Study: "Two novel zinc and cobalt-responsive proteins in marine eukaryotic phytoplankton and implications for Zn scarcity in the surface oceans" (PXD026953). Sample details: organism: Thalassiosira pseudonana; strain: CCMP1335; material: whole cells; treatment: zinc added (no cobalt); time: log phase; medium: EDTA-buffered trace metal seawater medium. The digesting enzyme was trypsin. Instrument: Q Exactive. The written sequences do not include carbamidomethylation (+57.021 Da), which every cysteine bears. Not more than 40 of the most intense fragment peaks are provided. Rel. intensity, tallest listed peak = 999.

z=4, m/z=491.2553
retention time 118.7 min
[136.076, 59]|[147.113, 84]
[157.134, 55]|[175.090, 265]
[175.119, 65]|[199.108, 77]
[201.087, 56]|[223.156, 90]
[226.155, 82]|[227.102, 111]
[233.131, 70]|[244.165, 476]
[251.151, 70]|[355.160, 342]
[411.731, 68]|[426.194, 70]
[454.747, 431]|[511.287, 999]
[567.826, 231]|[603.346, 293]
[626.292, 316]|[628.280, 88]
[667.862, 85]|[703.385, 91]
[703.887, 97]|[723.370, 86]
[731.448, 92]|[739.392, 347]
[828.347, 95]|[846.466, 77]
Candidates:
* MAPEQAEAIISAAHRPNR	0.90
Modified residues: none | Elemental formula: C82H136N28O26S | Precursor error: +1.0 ppm | Share of listed intensity explained: 62% | From protein: Uncharacterized protein (THAPSDRAFT_4820, B8C0D9) | Position in protein: 251-268 | Neutral mass: 1960.992 Da | Residues the ladder does not order: M1-Q5, S11-N17
Marked peaks:
[136.076, 59] = ?|[147.113, 84] = ?
[157.134, 55] = ?|[175.090, 265] = a2+
[175.119, 65] = y1+|[199.108, 77] = int(PE-CO)
[201.087, 56] = int(AE)|[223.156, 90] = ?
[226.155, 82] = ?|[227.102, 111] = int(PE)
[233.131, 70] = ?|[244.165, 476] = ?
[251.151, 70] = ?|[355.160, 342] = int(PEQ)
[411.731, 68] = ?|[426.194, 70] = ?
[454.747, 431] = y8++|[511.287, 999] = y9++
[567.826, 231] = y10++|[603.346, 293] = y11++
[626.292, 316] = ?|[628.280, 88] = b6+
[667.862, 85] = y12++|[703.385, 91] = y13++
[703.887, 97] = y13++ M+1|[723.370, 86] = ?
[731.448, 92] = ?|[739.392, 347] = ?
[828.347, 95] = b8+|[846.466, 77] = ?